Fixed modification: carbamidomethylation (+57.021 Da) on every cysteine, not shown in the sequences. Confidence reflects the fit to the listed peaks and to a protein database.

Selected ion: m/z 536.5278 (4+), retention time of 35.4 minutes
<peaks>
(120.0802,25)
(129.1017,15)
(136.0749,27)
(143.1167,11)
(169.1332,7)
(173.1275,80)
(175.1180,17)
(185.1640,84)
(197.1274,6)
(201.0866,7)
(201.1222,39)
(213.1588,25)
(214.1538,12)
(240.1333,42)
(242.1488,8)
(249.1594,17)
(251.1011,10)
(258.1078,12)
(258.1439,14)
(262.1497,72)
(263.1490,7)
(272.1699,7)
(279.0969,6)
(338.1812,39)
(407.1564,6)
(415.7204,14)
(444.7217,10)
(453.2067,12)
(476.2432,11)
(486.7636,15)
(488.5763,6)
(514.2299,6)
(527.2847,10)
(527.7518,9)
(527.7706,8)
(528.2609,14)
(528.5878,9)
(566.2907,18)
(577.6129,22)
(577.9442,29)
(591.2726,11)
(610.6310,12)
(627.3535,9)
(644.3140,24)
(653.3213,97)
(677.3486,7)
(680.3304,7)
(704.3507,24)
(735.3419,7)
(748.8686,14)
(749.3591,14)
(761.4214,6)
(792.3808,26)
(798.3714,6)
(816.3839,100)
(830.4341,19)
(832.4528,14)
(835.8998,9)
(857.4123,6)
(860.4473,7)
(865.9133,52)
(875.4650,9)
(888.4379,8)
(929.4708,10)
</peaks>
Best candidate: IVTVFSHENFHKLDVDSR (very high)
Taxon: Caenorhabditis elegans
Measured neutral mass: 2142.082 Da
Residues the ladder does not order: E8-H11, V15-D16
Matched peaks: 120.0802 (Imm-F) | 175.1180 (y1) | 185.1640 (a2) | 213.1588 (b2) | 262.1497 (y2) | 476.2432 (y4) | 528.5878 (y13^3) | 577.6129 (y14^3) | 577.9442 (y14^3 M+1) | 591.2726 (y5) | 610.6310 (y15^3) | 644.3140 (y16^3) | 677.3486 (y17^3) | 680.3304 (y11^2) | 704.3507 (y6) | 748.8686 (y12^2) | 792.3808 (y13^2) | 832.4528 (y7) | 857.4123 (y14-17^2) | 865.9133 (y14^2) | 875.4650 (b15-17^2)

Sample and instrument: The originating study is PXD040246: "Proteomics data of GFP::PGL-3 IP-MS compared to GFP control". This sample is of Caenorhabditis elegans origin. Sample details: material: embryos; treatment: heat stress (26 °C); extract: GFP-Trap immunoprecipitation. Protein cleavage by trypsin. Instrument = Orbitrap Exploris 480; fragmentation = HCD.